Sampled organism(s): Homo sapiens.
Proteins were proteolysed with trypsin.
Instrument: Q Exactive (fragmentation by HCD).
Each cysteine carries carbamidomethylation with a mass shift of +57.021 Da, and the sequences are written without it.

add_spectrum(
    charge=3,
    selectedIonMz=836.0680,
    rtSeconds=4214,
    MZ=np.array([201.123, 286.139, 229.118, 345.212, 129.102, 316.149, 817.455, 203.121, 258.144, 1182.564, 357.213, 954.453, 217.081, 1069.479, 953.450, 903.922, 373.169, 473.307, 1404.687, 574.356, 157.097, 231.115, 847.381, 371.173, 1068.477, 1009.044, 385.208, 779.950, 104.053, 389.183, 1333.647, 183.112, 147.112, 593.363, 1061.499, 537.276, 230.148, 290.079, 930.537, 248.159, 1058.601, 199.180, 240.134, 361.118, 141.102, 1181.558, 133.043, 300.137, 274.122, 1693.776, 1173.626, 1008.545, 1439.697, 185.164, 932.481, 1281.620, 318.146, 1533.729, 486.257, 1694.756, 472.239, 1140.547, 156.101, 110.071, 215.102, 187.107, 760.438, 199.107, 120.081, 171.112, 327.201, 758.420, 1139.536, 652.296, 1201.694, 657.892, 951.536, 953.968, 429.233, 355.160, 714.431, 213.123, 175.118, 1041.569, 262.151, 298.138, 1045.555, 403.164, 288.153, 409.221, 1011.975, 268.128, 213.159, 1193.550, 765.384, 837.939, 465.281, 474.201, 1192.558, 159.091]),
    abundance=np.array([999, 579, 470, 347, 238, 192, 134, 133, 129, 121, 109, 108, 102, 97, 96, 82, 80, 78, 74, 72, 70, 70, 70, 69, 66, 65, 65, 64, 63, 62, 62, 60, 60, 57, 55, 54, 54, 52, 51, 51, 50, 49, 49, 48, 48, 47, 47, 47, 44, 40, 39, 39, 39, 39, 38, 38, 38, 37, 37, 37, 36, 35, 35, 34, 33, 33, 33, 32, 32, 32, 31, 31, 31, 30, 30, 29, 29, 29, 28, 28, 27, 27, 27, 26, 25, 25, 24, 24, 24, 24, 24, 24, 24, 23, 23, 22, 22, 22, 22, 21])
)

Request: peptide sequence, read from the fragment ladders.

Given a precursor m/z of 836.0680 and a charge of 3+, the neutral mass equals 2505.182 Da.

y ions read from the C-terminal end; the starting point is water plus a proton (19.018):
y1 147.112: +128.094 = K
y2 248.159: +101.047 = T
y3 345.212: +97.053 = P
y4 473.307: +128.095 = K
y5 574.356: +101.049 = T
y6 760.438: +186.082 = W
y7 817.455: +57.017 = G
y8 930.537: +113.082 = L/I
y9 1058.601: +128.064 = Q
y10 1173.626: +115.025 = D
y11 1333.647: +160.021 = C(+57.02)
y12 1404.687: +71.040 = A
y13 1533.729: +129.042 = E
y14 1693.776: +160.047 = C(+57.02)
What is left from the last y ion to MH+: 812.41 = an unresolved gap

b series, read from the N-terminus, starting from a proton (1.007):
b2 229.118: +228.111 = maybe D + L/I, or E + V, or M + P; order not shown
b3 286.139: +57.021 = G
b4 385.208: +99.069 = V
b5 486.257: +101.049 = T

Across the two ladders, b 486.257 to the complement of y 1693.776: 327.16 = an unresolved gap

Result: [228.111]GVT[327.16]CEACDQLGWTKPTK, incomplete where a mass is shown. Mass does not tell L from I, so L stands for either.

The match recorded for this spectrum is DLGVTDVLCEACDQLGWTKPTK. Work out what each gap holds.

Gap 228.111 -> DL (228.111)
Gap 327.16 -> DVL (327.179)
Total: 2505.188 Da calculated, 2505.182 Da from the precursor.

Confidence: 99%
Ions assigned: 129.102 (y1-H2O+), 133.043 (Imm-C(cam)), 147.112 (y1+), 157.097 (int. GV), 159.091 (Imm-W), 171.112 (int. LG), 185.164 (int. VL-CO), 187.107 (int. DV-CO), 199.107 (int. PT), 201.123 (a2+), 213.159 (int. VL), 215.102 (int. DV), 217.081 (int. TD), 229.118 (b2+), 230.148 (y2-H2O+), 248.159 (y2+), 258.144 (a3+), 268.128 (b3-H2O+), 274.122 (int. LC), 286.139 (b3+), 290.079 (int. CE), 298.138 (int. VTD-H2O), 316.149 (int. VTD), 327.201 (y3-H2O+), 345.212 (y3+), 357.213 (a4+), 361.118 (int. CEA), 373.169 (int. GVTD), 385.208 (b4+), 403.164 (int. LCE), 429.233 (int. TDVL), 473.307 (y4+), 474.201 (int. LCEA), 486.257 (b5+), 574.356 (y5+), 760.438 (y6+), 817.455 (y7+), 847.381 (y14++), 903.922 (y15++), 930.537 (y8+), 953.450 (y16++), 1041.569 (y9-NH3+), 1058.601 (y9+), 1061.499 (y18++), 1139.536 (y20++), 1173.626 (y10+), 1333.647 (y11+), 1404.687 (y12+), 1533.729 (y13+), 1693.776 (y14+)